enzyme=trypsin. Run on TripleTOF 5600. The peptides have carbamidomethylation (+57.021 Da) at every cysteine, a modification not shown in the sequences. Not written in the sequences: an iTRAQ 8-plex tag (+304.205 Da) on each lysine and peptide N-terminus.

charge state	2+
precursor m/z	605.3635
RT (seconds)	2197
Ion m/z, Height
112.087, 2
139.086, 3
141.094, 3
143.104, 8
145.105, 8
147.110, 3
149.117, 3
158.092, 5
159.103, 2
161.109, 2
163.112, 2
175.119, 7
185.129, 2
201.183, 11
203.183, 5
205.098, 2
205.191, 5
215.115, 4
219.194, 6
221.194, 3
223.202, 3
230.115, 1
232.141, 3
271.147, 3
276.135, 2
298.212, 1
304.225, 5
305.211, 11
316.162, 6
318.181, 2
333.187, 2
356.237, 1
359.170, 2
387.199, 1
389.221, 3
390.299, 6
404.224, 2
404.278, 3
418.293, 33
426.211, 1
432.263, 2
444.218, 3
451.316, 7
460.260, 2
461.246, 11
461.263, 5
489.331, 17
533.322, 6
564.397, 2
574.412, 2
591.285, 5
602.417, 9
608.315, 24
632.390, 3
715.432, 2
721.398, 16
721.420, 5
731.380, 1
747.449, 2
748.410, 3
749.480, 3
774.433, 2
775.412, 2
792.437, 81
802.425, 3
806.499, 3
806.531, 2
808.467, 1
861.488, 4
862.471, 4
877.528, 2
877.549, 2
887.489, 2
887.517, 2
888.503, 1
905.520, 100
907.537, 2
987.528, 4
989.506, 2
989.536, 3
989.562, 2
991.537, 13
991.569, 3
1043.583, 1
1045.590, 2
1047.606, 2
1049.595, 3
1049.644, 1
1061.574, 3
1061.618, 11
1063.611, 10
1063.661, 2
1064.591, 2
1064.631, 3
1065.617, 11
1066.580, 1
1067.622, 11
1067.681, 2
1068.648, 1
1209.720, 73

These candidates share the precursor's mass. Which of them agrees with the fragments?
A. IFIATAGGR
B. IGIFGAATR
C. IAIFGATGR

IAIFGATGR (C).

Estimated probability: 99%
Fragment assignments: 112.09 Imm-R-NH3, 158.09 y1-NH3, 175.12 y1, 215.12 y2-NH3, 230.12 GAT internal, 232.14 y2, 276.14 FGA internal, 305.21 cleaved tag, 316.16 y3-NH3, 318.18 IFG internal, 333.19 y3, 387.20 y4-NH3, 389.22 AIFG internal, 390.30 a1, 404.22 y4, 418.29 b1, 444.22 y5-NH3, 461.25 y5, 489.33 b2, 591.29 y6-NH3, 602.42 b3, 608.32 y6, 721.40 y7, 749.48 b4, 774.43 y8-H2O, 775.41 y8-NH3, 792.44 y8, 806.50 b5, 877.55 b6, 1209.72 precursor